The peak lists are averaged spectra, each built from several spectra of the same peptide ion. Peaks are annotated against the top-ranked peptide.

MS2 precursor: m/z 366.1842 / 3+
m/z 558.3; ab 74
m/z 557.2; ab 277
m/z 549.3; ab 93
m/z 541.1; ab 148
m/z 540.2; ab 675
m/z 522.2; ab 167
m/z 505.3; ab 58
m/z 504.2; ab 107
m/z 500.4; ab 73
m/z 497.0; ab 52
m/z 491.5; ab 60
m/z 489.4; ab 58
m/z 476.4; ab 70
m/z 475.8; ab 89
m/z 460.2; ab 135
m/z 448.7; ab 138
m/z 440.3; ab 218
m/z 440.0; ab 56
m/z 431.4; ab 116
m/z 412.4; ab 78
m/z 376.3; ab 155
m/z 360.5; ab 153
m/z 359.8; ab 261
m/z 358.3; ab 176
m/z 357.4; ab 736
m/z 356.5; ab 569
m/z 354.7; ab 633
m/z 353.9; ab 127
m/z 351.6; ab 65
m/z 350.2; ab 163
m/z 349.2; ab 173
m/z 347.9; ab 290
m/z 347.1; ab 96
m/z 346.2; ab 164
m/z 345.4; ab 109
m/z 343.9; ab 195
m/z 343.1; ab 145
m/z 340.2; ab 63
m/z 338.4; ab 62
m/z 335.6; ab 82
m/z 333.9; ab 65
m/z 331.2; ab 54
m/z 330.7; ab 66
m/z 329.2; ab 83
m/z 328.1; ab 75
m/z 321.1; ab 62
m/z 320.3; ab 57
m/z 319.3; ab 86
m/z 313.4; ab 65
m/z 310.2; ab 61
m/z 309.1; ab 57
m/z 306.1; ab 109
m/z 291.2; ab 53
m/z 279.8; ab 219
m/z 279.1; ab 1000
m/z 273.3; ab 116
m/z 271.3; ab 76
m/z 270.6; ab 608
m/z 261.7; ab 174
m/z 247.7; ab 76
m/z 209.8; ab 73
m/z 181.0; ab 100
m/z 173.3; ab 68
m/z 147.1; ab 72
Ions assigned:
147.1,y1+
346.2,y3+
460.2,y4+
557.2,y5+
279.1,y5++
448.7,y8++
540.2,b5+
270.6,b5++
319.3,b6++
376.3,b7++
475.8,b9++
541.1,b5+ isotope
558.3,y5+ isotope
Proposed peptide: SLHSDPNQAK 99%
Modified residues: none; Species: Schizosaccharomyces pombe; Residues whose order the peaks leave open: S1-L2, H3-D5, Q8-A9

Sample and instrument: The sample was sourced from Schizosaccharomyces pombe. Fragment ions were generated by CID. Fragment masses are of low resolution, good to about 0.5 m/z.